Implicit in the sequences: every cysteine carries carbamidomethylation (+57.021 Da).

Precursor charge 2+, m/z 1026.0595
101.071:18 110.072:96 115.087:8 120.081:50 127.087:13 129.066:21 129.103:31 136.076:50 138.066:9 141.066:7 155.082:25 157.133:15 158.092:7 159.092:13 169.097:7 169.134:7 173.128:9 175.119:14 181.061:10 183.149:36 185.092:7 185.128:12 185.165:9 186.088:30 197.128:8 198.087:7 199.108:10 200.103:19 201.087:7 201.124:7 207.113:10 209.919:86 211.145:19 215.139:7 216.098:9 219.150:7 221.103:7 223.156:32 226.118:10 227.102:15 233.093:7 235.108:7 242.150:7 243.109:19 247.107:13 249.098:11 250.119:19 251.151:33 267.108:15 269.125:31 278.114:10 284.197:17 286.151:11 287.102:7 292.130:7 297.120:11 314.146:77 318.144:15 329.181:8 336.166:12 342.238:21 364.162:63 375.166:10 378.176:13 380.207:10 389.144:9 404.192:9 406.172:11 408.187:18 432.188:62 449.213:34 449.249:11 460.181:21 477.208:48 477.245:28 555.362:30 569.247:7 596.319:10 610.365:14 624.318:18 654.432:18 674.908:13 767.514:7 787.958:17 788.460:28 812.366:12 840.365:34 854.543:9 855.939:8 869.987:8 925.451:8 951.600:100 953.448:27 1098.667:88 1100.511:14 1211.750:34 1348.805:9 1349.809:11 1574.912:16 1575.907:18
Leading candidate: AGANYPEHIFPSLVGRPIL 0.99
Specificity: one end was not made by the enzyme
Assigned peaks: a2 at 101.071 | imm. H at 110.072 | imm. F at 120.081 | b2 at 129.066 | imm. Y at 136.076 | AN-CO internal at 158.092 | SL-CO internal at 173.128 | PI-CO internal at 183.149 | PS internal at 185.092 | AN internal at 186.088 | PE-CO internal at 199.108 | b3 at 200.103 | SL internal at 201.124 | PI internal at 211.145 | HI-CO internal at 223.156 | PE internal at 227.102 | GAN internal at 243.109 | EH-H2O internal at 249.098 | NY-CO internal at 250.119 | HI internal at 251.151 | EH internal at 267.108 | NY internal at 278.114 | a4 at 286.151 | b4-NH3 at 297.120 | b4 at 314.146 | y3 at 342.238 | PEH internal at 364.162 | NYP internal at 375.166 | GANY internal at 406.172 | a5 at 449.213 | b5-NH3 at 460.181 | b5 at 477.208 | PEHI internal at 477.245 | y5 at 555.362 | PSLVGR internal at 610.365 | PEHIF internal at 624.318 | y6 at 654.432 | y12²⁺ at 674.908 | y7 at 767.514 | y14²⁺ at 787.958 | y14²⁺+i at 788.460 | a8 at 812.366 | b8 at 840.365 | y8 at 854.543 | a9 at 925.451 | y9 at 951.600 | b9 at 953.448 | y10 at 1098.667 | b10 at 1100.511 | y11 at 1211.750 | y12 at 1348.805 | y12+i at 1349.809 | y14 at 1574.912 | y14+i at 1575.907

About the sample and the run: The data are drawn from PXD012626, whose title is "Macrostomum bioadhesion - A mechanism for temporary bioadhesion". Derived from Macrostomum lignano. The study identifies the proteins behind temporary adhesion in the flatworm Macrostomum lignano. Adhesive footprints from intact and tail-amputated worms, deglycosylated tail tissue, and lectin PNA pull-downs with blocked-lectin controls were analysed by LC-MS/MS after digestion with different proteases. Sample details: strain: DV1. Proteolysis was carried out with trypsin. The peptide ions were fragmented by HCD; the mass spectrometer was Q Exactive.